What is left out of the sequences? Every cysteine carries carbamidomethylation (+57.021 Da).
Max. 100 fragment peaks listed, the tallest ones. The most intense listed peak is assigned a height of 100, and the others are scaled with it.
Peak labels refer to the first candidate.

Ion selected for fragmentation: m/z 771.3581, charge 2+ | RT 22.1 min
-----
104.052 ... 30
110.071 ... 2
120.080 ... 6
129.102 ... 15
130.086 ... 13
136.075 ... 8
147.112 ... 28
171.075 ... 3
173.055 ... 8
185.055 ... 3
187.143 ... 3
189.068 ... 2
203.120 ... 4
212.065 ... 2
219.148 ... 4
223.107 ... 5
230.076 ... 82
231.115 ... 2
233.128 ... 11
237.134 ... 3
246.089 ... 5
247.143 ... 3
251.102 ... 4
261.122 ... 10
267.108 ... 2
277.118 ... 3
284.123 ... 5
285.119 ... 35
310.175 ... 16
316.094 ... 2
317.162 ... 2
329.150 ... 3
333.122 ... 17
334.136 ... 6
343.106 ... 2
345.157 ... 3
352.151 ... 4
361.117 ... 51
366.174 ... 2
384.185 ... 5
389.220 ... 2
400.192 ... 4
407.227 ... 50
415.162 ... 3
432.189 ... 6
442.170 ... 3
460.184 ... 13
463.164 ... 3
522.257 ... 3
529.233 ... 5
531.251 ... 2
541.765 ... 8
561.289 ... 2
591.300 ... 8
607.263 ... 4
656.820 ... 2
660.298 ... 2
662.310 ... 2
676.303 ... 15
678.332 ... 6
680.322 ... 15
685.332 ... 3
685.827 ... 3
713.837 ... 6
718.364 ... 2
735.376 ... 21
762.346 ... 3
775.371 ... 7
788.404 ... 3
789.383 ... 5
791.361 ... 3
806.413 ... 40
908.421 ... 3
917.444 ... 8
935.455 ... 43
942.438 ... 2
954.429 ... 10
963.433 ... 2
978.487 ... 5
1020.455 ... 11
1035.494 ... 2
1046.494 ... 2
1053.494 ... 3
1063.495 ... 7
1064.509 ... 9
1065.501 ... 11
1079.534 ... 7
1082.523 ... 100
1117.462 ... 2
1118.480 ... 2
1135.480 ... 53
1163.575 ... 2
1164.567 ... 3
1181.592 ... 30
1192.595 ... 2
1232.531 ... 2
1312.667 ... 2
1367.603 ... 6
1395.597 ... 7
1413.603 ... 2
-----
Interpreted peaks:
- y1 +K, 147.112
- y2 +Y, 310.175
- y3 +P, 407.227
- y4 +D, 522.257
- y6 +GR, 735.376
- y7 +A, 806.413
- y8 +E, 935.455
- y9 +F, 1082.523
- y9^2, 541.765
- y10 +V, 1181.592
- y10^2, 591.300
- y11^2 +M, 656.820
- y12^2 +G, 685.332
- y13^2 +G, 713.837
- b2 +DG, 173.055
- b3 +G, 230.076
- b4 +M, 361.117
- b5 +V, 460.184
- b10, 1020.455
- b11 +D, 1135.480
- b12 +P, 1232.531
- b13 +Y, 1395.597
- y1-H2O, 129.102
- y1-NH3, 130.086
- y3-H2O, 389.220
- y7-H2O, 788.404
- y7-NH3, 789.383
- y8-H2O, 917.444
- y9-H2O, 1064.509
- y9-NH3, 1065.501
- y10-H2O, 1163.575
- y10-NH3, 1164.567
- b3-H2O, 212.065
- b4-H2O, 343.106
- b5-H2O, 442.170
- b11-H2O, 1117.462
- a4, 333.122
- a5, 432.189
- a13, 1367.603
- precursor-H2O^2, 762.346
- GM internal, 189.068
- MV-CO internal, 203.120
- VF-CO internal, 219.148
- MV internal, 231.115
- PY-CO internal, 233.128
- GGM internal, 246.089
- VF internal, 247.143
- PY internal, 261.122
- FE internal, 277.118
- GGMV internal, 345.157
- AGRD internal, 400.192
- immonium M, 104.052
- immonium F, 120.080
- immonium Y, 136.075
Candidates: {"DGGMVFEAGRDPYK": "firm, 99%"}
Mods: none
Precursor error: +2.3 ppm
Intensity explained: 79%
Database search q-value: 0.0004
Termini: one end was not made by the enzyme
Residues the ladder does not order: G9-R10

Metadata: Proteolytic enzyme: trypsin. Source instrument: Orbitrap Exploris 480.